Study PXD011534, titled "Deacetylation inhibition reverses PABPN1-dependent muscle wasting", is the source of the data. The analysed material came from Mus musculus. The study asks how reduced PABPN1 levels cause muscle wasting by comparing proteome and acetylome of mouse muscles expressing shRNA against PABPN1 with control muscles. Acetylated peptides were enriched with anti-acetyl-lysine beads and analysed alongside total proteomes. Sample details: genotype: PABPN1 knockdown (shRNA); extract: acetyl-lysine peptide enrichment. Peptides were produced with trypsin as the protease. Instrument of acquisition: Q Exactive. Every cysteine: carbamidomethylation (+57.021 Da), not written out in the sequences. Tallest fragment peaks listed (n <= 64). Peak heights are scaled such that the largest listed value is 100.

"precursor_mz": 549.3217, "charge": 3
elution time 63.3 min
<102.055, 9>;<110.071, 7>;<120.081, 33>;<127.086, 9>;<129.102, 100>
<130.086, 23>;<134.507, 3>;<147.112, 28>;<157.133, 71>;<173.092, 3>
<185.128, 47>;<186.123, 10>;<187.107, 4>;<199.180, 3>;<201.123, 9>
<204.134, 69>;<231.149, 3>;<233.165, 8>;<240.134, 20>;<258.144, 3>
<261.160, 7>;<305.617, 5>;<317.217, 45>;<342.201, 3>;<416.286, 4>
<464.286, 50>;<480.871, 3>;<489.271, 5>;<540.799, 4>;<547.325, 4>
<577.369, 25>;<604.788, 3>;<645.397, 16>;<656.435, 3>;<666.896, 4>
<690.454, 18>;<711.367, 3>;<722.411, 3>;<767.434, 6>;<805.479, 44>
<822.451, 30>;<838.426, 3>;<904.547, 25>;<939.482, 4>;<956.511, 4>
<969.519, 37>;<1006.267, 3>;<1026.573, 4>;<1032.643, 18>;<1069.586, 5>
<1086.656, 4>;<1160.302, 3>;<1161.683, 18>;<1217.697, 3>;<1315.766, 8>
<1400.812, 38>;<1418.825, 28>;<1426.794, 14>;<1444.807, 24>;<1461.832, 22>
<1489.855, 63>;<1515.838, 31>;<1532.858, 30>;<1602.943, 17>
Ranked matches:
1. LAEK[Carbamyl]EKVDLLFLGK - 90%
PTMs: carbamylation on K4 | Elemental formula: C76H128N18O22 | Monoisotopic mass: 1644.9451 Da | Explained intensity: 71% | Backbone bonds with an ion: 13 of 13 | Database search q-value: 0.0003
Fragment ions: y1+ +K 147.11; y2+ +G 204.13; y3+ +L 317.22; y4+ +F 464.29; y5+ +L 577.37; y6+ +L 690.45; y7+ +D 805.48; y8+ +V 904.55; y9+ +K 1032.64; y10+ +E 1161.68; y11++ +K[Carbamyl] 666.90; y12+ +E 1461.83; y13+ +A 1532.86; b2+ +LA 185.13; b8+ 956.51; b9+ +L 1069.59; y1-H2O+ 129.10; y1-NH3+ 130.09; y2-H2O+ 186.12; y2-NH3+ 187.11; y11-NH3+ 1315.77; y12-NH3+ 1444.81; y12-H2O++ 722.41; y13-NH3+ 1515.84; b8-NH3+ 939.48; a2+ 157.13; internal LF-CO 233.17; internal EK-H2O 240.13; internal EK 258.14; internal LF 261.16; internal DLL 342.20; internal DLLF 489.27; immonium E 102.06; immonium F 120.08